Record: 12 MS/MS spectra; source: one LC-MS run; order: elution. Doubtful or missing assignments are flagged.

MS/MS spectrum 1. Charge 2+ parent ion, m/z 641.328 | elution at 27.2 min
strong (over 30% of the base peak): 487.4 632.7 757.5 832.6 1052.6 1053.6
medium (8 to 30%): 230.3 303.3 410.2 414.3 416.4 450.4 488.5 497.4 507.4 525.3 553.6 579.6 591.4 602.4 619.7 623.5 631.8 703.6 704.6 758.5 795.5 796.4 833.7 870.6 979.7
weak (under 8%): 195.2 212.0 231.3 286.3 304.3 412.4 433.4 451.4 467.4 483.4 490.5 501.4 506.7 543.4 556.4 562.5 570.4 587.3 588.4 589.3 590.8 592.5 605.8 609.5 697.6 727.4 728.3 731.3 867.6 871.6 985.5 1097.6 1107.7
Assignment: no confident match

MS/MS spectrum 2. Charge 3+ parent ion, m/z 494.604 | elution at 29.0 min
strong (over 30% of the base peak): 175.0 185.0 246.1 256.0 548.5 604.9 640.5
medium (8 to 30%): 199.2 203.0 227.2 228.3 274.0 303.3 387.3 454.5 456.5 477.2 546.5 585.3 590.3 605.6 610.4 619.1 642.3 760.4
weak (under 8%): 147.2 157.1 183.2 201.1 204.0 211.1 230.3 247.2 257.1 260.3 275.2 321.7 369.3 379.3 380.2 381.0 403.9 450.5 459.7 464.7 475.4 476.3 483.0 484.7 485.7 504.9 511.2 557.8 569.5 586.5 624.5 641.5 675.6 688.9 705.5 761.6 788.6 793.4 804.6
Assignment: DSALSTHKPIE[+57.0215]VK (35%) / DSALSTHKPIEVK[+57.0215] (20%) / DSALSTHK[+57.0215]PIEVK (10%) / DSALSTH[+57.0215]KPIEVK (10%)
Fragment ions (first sequence): 640.5 (y11++); 548.5 (y9++); 256.0 (b3-H2O+); 604.9 (y10++); 246.1 (y2+); 185.0 (b2-H2O+); 175.0 (a2+); 619.1 (b11++); 203.0 (b2+); 274.0 (b3+); 303.3 (y7+++); 642.3 (y5+); 456.5 (y12+++); 387.3 (b4+); 454.5 (y7++); 504.9 (y8++)

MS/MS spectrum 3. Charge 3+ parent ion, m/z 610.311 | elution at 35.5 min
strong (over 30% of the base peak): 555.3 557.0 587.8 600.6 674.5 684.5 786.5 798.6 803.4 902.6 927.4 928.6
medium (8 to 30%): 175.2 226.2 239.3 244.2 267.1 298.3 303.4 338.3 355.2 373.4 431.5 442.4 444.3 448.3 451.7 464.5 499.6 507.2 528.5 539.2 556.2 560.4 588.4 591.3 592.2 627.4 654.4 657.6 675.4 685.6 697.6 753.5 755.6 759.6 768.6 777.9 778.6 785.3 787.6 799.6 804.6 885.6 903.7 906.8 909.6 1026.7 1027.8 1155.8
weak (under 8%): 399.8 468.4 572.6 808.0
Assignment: [+57.0215]-VRELENEVENEQKR (40%) / VRE[+57.0215]LENEVENEQKR (30%)
Fragment ions (first sequence): 927.4 (b7+); 803.4 (y6+); 674.5 (y5+); 684.5 (b5+); 555.3 (b4+); 902.6 (y7+); 928.6 (b7+ isotope); 798.6 (b6+); 786.5 (y6-NH3+); 804.6 (y6+ isotope); 431.5 (y3+); 675.4 (y5+ isotope); 685.6 (b5+ isotope); 560.4 (y4+); 903.7 (y7+ isotope); 464.5 (b7++); 799.6 (b6+ isotope); 885.6 (y7-NH3+); 1026.7 (b8+); 1155.8 (b9+); 442.4 (b3+); 1027.8 (b8+ isotope); 175.2 (y1+); 303.4 (y2+); 556.2 (b4+ isotope); 399.8 (b6++)

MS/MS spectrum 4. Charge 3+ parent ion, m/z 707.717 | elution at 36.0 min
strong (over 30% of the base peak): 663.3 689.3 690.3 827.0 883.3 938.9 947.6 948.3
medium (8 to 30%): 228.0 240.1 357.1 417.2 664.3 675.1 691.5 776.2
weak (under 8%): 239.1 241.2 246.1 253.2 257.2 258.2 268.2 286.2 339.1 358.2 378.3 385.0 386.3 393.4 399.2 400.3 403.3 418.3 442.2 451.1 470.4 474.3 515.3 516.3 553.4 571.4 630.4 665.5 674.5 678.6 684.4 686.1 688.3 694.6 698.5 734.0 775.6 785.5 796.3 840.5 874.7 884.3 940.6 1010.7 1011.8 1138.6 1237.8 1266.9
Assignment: no reliable match

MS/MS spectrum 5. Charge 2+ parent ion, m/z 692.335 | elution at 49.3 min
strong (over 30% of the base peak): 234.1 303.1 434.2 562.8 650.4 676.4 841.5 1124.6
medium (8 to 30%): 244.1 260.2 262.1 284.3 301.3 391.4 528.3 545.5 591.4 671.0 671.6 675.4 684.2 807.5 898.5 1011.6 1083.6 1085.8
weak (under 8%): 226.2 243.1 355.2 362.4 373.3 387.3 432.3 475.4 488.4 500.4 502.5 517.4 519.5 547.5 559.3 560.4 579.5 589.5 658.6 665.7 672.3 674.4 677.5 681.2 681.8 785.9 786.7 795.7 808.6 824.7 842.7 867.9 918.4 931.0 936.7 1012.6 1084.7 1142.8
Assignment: [+43.0058]-KEFEMSNLQSK (55%) / K[+43.0058]EFEMSNLQSK (35%)
Fragment ions (first sequence): 676.4 (y6+); 234.1 (y2+); 284.3 (b2-NH3+); 1083.6 (y9+); 301.3 (b2+); 807.5 (y7+); 918.4 (y8-H2O+); 560.4 (b4-NH3+); 658.6 (y6-H2O+); 677.5 (y6+ isotope); 1084.7 (y9+ isotope); 362.4 (y3+); 808.6 (y7+ isotope); 589.5 (y5+); 559.3 (b4-H2O+); 475.4 (y4+)

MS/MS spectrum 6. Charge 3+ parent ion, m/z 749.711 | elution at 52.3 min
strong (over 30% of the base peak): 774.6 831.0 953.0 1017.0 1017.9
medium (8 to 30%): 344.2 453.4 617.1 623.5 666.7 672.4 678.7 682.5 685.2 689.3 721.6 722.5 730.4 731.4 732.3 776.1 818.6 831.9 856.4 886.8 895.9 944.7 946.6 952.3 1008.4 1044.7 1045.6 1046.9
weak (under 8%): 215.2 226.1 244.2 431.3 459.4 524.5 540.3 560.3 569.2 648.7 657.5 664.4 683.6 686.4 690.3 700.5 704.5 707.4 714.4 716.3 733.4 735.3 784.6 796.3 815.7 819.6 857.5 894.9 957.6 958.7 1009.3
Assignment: none found

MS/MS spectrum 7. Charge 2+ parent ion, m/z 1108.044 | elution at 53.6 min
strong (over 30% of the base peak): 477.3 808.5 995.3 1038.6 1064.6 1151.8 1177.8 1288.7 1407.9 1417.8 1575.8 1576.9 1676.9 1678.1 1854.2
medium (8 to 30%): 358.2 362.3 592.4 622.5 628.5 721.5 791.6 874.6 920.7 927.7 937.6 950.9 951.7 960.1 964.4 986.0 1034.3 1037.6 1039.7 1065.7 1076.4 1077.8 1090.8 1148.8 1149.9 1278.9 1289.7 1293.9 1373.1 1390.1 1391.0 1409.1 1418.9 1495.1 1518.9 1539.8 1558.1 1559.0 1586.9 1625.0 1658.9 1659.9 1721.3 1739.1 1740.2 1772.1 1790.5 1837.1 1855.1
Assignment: ILAQITGTEHLTESEN[+0.9840]DNTK (95%)
Modifications: deamidation on N16 | Elemental formula: C92H151N25O38 | Explained intensity: 74% | Backbone bonds with an ion: 14 of 19 | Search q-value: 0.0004 | Taxon: Mus musculus | Order taken from the database: A3-I5, N18-K20
Fragment ions: 1676.9 (y15+); 1575.8 (y14+); 1407.9 (b13+); 1038.6 (y9+); 808.5 (y7+); 1177.8 (b11+); 1151.8 (y10+); 995.3 (y18++); 1288.7 (y11+); 1576.9 (y14+ isotope); 1854.2 (b17+); 477.3 (y4+); 1064.6 (b10+); 1417.8 (y12+); 1678.1 (y15+ isotope); 937.6 (y8+); 1039.7 (y9+ isotope); 1658.9 (y15-H2O+); 362.3 (y3+); 1278.9 (b12+); 1289.7 (y11+ isotope); 1409.1 (b13+ isotope); 1739.1 (b16+); 1855.1 (b17+ isotope); 1418.9 (y12+ isotope); 592.4 (y5+); 1065.7 (b10+ isotope); 1518.9 (y13+); 927.7 (b9+); 622.5 (b6-H2O+); 721.5 (y6+); 1495.1 (b14+); 1391.0 (b13-NH3+); 1837.1 (b17-NH3+); 1149.9 (a11+); 1659.9 (y15-H2O+ isotope)

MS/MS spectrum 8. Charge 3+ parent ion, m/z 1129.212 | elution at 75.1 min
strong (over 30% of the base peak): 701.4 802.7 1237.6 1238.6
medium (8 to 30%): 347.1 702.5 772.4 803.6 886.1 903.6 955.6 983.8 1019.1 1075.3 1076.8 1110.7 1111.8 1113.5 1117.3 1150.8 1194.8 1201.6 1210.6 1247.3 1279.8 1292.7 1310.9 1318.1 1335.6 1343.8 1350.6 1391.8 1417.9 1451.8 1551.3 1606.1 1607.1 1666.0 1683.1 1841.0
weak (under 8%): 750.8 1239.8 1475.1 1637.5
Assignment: SAVLISSKP[+15.9949]GC[+57.0215]FVAGADIN[+0.9840]MLSSC[+57.0215]TTPQEATR (50%) / SAVLISSKPGC[+57.0215]FVAGADIN[+0.9840]M[+15.9949]LSSC[+57.0215]TTPQEATR (35%)
Taxon: Mus musculus
Fragment ions (first sequence): 701.4 (y6+); 1237.6 (y11+); 802.7 (y7+); 1238.6 (y11+ isotope); 702.5 (y6+ isotope); 803.6 (y7+ isotope); 1292.7 (b25++); 903.6 (y8+); 1150.8 (y10+); 1451.8 (y27++); 347.1 (y3+); 1391.8 (b27++); 1350.6 (y12+); 772.4 (b16-H2O++); 1076.8 (y30+++); 1075.3 (b21++)

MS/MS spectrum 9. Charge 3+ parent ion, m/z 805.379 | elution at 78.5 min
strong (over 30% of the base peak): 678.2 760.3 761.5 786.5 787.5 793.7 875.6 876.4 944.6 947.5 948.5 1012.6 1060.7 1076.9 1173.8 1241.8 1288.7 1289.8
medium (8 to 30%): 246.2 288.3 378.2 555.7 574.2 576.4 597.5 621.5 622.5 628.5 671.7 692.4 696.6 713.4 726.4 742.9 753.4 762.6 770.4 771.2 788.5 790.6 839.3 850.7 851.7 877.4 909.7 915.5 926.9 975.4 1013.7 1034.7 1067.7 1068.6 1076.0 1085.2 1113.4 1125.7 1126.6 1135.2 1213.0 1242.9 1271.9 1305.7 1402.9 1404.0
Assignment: [+43.0058]-GEAVRDFEIIDNHDYSYTVK (65%)
Fragment ions: 947.5 (b8+); 875.6 (y7+); 1060.7 (b9+); 760.3 (y6+); 948.5 (b8+ isotope); 1173.8 (b10+); 678.2 (y11++); 761.5 (y6+ isotope); 1288.7 (b11+); 1241.8 (y10+); 876.4 (y7+ isotope); 1012.6 (y8+); 1289.8 (b11+ isotope); 1125.7 (b19-H2O++); 246.2 (y2+); 909.7 (b15++); 621.5 (y10++); 597.5 (y5+); 1013.7 (y8+ isotope); 1402.9 (b12+); 1242.9 (y10+ isotope); 770.4 (b13++); 1404.0 (b12+ isotope); 1034.7 (b17++); 1085.2 (b18++)

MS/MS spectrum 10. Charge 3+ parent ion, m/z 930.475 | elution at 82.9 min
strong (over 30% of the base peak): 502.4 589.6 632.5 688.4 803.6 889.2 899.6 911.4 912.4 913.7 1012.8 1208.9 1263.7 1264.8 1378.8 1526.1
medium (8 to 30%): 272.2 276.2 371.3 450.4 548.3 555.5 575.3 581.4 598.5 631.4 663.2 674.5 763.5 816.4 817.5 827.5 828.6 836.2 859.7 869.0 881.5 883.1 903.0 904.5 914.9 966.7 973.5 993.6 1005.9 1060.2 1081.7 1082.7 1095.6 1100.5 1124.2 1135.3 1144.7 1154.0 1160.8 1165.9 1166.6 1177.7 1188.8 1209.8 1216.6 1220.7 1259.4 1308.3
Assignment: unknown

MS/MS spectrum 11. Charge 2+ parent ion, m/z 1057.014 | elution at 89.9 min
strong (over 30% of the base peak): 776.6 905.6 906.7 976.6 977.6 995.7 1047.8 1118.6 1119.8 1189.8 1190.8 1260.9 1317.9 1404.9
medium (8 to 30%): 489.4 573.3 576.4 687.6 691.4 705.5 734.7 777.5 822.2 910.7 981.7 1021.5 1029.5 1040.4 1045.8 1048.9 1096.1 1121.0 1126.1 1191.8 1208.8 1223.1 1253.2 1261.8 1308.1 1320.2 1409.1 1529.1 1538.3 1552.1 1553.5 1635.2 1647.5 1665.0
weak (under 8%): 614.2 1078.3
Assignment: unassigned

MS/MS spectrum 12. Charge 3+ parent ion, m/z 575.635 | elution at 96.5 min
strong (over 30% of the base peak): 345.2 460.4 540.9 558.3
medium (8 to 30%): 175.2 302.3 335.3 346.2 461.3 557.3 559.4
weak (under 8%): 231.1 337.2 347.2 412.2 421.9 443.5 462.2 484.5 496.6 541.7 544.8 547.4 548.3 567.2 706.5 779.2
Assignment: not identified

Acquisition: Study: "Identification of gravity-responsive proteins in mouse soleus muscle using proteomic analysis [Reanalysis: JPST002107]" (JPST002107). The sample comes from Mus musculus. The protein sample was treated with trypsin for digestion. The instrument in this experiment was LTQ Orbitrap Elite; ions were fragmented by CID. Expect fragment mass errors of up to 0.5 m/z.